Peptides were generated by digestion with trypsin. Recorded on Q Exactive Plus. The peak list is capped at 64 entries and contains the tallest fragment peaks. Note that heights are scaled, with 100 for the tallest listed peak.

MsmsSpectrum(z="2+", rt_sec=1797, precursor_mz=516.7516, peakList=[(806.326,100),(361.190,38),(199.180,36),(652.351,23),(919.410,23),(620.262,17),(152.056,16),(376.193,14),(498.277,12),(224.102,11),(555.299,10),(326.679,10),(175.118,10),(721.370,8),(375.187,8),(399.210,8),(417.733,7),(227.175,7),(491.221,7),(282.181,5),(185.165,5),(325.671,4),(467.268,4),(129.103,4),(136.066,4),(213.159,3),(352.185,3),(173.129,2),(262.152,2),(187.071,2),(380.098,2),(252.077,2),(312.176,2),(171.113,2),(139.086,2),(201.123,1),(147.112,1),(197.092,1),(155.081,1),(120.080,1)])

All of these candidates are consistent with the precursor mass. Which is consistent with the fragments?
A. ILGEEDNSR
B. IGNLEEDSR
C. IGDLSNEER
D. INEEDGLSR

It's A: ILGEEDNSR. Compare the matched b and y ions: 8 for A, 4 for B, 3 for C and 3 for D.

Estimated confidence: 0.99
What each peak is: 171.113 [internal LG] | 175.118 [y1] | 187.071 [internal GE] | 199.180 [a2] | 227.175 [b2] | 262.152 [y2] | 376.193 [y3] | 491.221 [y4] | 620.262 [y5] | 806.326 [y7] | 919.410 [y8]